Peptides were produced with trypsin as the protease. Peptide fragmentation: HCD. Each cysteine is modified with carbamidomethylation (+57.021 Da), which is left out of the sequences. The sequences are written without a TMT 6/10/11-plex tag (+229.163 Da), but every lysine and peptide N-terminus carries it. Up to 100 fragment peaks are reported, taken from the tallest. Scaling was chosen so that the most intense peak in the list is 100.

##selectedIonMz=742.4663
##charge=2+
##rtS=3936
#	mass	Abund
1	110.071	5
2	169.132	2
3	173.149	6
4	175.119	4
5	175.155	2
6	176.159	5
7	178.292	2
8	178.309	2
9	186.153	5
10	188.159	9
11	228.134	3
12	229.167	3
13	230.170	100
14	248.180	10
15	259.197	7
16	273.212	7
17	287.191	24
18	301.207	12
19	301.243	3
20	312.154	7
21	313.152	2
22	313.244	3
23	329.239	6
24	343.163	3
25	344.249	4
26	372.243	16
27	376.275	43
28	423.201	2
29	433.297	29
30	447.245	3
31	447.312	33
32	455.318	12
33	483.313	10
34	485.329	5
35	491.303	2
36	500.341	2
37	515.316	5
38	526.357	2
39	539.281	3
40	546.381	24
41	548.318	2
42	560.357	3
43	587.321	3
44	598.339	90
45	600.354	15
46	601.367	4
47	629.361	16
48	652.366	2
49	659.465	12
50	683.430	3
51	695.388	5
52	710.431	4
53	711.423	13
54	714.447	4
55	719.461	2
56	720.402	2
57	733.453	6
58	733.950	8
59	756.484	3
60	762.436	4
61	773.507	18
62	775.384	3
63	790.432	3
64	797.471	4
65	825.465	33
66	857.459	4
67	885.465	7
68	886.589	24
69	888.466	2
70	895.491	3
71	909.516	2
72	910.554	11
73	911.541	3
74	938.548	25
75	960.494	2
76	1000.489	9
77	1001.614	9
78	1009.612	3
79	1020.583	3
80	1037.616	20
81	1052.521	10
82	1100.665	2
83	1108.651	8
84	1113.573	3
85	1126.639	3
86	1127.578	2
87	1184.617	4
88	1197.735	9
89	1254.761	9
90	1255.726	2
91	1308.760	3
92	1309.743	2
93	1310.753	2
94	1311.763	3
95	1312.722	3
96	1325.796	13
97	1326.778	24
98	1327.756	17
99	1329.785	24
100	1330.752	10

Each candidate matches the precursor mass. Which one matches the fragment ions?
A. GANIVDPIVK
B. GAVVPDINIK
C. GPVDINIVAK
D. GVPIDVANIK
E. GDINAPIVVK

Answer: C

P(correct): 99%
Fragment ions: 230.170 tag ion, 598.339 b4+, 376.275 y1+, 825.465 b6+, 447.312 y2+, 938.548 b7+, 886.589 y6+, 546.381 y3+, 287.191 b1+, 1037.616 b8+, 773.507 y5+, 711.423 b5+, 455.318 a3+, 659.465 y4+, 910.554 a7+, 483.313 b3+, 1197.735 y9+, 1001.614 y7+, 1108.651 b9+, 733.950 prec-NH3++, 259.197 a1+, 312.154 internal PVD, 733.453 prec-H2O++, 797.471 a6+, 343.163 internal DIN, 683.430 a5+, 228.134 internal IN, 756.484 y5-NH3+, 1020.583 b8-NH3+, 539.281 internal PVDIN, 652.366 internal PVDINI